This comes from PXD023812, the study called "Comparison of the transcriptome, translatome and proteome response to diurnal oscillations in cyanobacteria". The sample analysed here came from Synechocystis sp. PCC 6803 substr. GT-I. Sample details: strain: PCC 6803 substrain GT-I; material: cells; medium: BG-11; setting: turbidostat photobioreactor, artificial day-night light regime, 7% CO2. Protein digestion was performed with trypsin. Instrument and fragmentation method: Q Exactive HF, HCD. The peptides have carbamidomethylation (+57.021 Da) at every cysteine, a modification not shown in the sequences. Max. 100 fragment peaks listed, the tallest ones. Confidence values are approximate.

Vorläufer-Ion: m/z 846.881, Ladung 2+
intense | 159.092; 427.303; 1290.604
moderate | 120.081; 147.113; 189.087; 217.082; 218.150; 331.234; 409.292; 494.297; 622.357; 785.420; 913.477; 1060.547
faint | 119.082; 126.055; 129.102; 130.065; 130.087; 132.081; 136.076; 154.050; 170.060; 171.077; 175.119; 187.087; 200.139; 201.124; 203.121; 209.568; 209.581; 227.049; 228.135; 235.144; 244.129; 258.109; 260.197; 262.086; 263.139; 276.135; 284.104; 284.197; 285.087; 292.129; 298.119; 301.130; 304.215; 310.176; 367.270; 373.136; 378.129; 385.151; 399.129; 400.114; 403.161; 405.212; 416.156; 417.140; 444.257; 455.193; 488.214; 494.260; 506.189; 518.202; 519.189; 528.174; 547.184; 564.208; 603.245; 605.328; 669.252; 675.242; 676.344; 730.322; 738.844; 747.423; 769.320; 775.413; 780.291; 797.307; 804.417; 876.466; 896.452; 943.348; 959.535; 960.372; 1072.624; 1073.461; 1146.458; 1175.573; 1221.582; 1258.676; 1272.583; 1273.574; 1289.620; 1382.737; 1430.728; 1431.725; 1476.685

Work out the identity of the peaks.
147.11 (y1); 218.15 (y2); 331.23 (y3); 494.30 (y4); 622.36 (y5); 785.42 (y6); 913.48 (y7); 1060.55 (y8); 1175.57 (y9); 1290.60 (y10); 1476.69 (y11); 738.84 (y11(2+)); 217.08 (b2); 403.16 (b3); 780.29 (b6); 129.10 (y1-H2O); 130.09 (y1-NH3); 200.14 (y2-H2O); 201.12 (y2-NH3); 605.33 (y5-NH3); 896.45 (y7-NH3); 1272.58 (y10-H2O); 1273.57 (y10-NH3); 385.15 (b3-H2O); 189.09 (a2); 276.14 (internal FQ); 292.13 (internal QY); 378.13 (internal N[Deamidated]DF); 405.21 (internal QYI); 417.14 (internal WN[Deamidated]D); 455.19 (internal YQY); 506.19 (internal N[Deamidated]DFQ); 564.21 (internal WN[Deamidated]DF); 120.08 (imm(F)); 136.08 (imm(Y)); 159.09 (imm(W))

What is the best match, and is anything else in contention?
SEWN[Deamidated]DFQYQYIAK [99%]

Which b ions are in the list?
b2, b3 and b6.

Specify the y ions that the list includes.
y1, y2, y3, y4, y5, y6, y7, y8, y9, y10 and y11.

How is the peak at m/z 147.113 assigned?
The ion y1 accounts for m/z 147.113: the last residue (K), charge 1+.

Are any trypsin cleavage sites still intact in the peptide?
None were missed.